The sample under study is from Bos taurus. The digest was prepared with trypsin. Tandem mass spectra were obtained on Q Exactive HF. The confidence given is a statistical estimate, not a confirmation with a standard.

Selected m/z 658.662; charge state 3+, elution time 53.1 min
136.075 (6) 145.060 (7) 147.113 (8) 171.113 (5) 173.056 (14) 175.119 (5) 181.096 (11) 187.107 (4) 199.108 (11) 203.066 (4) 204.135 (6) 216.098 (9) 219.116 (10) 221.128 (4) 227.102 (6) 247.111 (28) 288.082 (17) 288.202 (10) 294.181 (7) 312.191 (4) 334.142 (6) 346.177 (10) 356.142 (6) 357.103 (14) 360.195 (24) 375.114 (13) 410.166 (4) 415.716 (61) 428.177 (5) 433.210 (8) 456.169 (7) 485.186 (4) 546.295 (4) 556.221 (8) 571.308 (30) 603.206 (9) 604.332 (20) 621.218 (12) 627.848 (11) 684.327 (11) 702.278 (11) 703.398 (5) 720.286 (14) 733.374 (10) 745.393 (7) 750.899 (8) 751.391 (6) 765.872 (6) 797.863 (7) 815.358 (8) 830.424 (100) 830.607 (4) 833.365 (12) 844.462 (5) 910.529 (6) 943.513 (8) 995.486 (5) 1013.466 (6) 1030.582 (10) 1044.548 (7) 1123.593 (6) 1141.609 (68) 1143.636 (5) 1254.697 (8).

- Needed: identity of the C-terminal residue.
  Lysine (K).

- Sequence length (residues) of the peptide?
  It contains 18 residues.

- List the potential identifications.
  1) N(+0.98)GDSVM(+15.99)VLPTIPEEEAKK (99%)

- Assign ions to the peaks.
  {"830.424": "y7", "1141.609": "y10", "415.716": "y7^2+", "571.308": "y10^2+", "247.111": "int(VM(+15.99))", "360.195": "int(M(+15.99)VL)", "604.332": "y5", "288.082": "b3", "357.103": "b4-H2O", "720.286": "b7", "173.056": "b2", "375.114": "b4", "621.218": "b6", "833.365": "b8", "199.108": "int(PT)", "627.848": "y11^2+", "181.096": "int(PT-H2O)", "702.278": "b7-H2O", "346.177": "int(VM(+15.99)V)", "219.116": "int(VM(+15.99)-CO)", "733.374": "y6", "603.206": "b6-H2O", "147.113": "y1", "750.899": "y13^2+", "556.221": "int(PEEEA)", "433.210": "int(SVM(+15.99)V)", "1254.697": "y11", "943.513": "y8", "815.358": "b8-H2O", "1044.548": "y9", "456.169": "b5-H2O", "294.181": "int(LPT-H2O)", "145.060": "a2", "334.142": "int(SVM(+15.99))", "1123.593": "y10-H2O", "227.102": "int(PE)", "1013.466": "b10-H2O", "171.113": "int(PT-CO)", "312.191": "int(LPT)", "485.186": "int(PEEE)", "187.107": "int(SV)", "203.066": "int(DS)"}

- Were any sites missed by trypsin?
  The enzyme failed to cut after K17, giving a count of 1.

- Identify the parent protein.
  Peroxiredoxin-6 (PRDX6, O77834), residues 183 to 200.